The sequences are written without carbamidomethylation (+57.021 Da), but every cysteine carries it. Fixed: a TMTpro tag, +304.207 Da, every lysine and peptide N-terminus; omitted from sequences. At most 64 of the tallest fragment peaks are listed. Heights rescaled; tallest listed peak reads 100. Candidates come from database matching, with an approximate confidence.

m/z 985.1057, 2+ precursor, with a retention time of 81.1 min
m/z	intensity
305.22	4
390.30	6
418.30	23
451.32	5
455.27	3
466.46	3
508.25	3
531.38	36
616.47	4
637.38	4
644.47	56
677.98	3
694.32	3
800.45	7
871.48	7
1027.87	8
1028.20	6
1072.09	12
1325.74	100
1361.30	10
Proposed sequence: IIIPPFLAYGEK
P(correct): 0.99
Other possibilities: none in contention
PTMs: only the fixed ones; Molecular formula: C84[13C]14H155N15[15N]4O22; Theoretical neutral mass: 1968.1945 Da; Error: +1.2 ppm; Explained intensity: 84%; Protein: Peptidyl-prolyl cis-trans isomerase FKBP10 (FKBP10, Q96AY3); Organism: Homo sapiens; Precursor neutral mass: 1968.197 Da; Order not fixed by the main ion series: P4-L7, G10-E11
Peaks accounted for:
305.22  intact tag
390.30  a1
418.30  b1
451.32  y1
455.27  internal IPPF
531.38  b2
616.47  a3
637.38  y3
644.47  b3
800.45  y4
871.48  y5
1325.74  y9

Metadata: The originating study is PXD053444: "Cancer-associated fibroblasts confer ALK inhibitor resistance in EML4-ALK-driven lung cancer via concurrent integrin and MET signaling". Material from Homo sapiens was analysed. Enzyme used for proteolysis: trypsin. Acquired on Q Exactive.